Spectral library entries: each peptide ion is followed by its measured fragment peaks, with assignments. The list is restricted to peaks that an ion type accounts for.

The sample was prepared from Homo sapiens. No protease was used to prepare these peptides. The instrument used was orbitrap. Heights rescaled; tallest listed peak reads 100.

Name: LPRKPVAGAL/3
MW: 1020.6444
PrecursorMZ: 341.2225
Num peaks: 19
72.081 3 imm V
84.081 2 imm K-NH3
86.097 100 imm L/I
132.102 25 y1
183.149 2 a2
200.103 1 internal AGA
203.139 2 y2
367.243 2 b3
382.254 1 internal PRK
495.338 3 b4
578.375 3 internal PRKPV
649.415 8 internal PRKPVA
691.454 3 b6
791.517 17 a8
819.509 9 b8
862.562 35 a9
872.549 4 b9-H2O
890.557 10 b9
1021.642 6 p
Probability: 0.99

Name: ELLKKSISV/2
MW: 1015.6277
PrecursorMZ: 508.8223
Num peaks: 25
72.079 37 imm V
84.045 11 imm E-H2O
84.081 38 imm K-NH3
86.097 100 imm L/I
102.056 7 a1
118.087 18 y1
173.129 6 internal SI-CO
187.108 7 y2-H2O
201.124 16 internal SI
205.119 51 y2
215.140 58 a2
225.125 7 b2-H2O
242.187 9 internal LK
243.134 22 b2
387.757 4 y7++
457.315 8 internal LKKS
533.331 14 y5
594.397 5 b5-H2O
661.430 26 y6
681.429 4 b6-H2O
699.441 2 b6
774.511 22 y7
794.512 10 b7-H2O
812.525 3 b7
1016.638 30 p
Probability: 0.99

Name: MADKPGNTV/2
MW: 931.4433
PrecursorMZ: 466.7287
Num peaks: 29
70.066 14 imm P
72.082 20 imm V
74.061 13 imm T
84.082 45 imm K-NH3
87.056 1 imm N
104.053 100 imm M
118.087 9 y1
175.091 44 a2
201.123 4 y2-H2O
203.085 17 b2
219.135 9 y2
244.130 2 internal DK
269.126 8 internal PGN
315.171 1 y3-H2O
318.113 2 b3
370.172 7 internal PGNT
469.242 10 y5-H2O
470.229 7 y5-NH3
487.252 50 y5
615.349 7 y6
697.301 2 b7-NH3
712.366 2 y7-H2O
713.352 4 y7-NH3
714.331 2 b7
730.371 27 y7
783.401 6 y8-H2O
784.392 7 y8-NH3
801.411 35 y8
815.368 2 b8
Probability: 0.99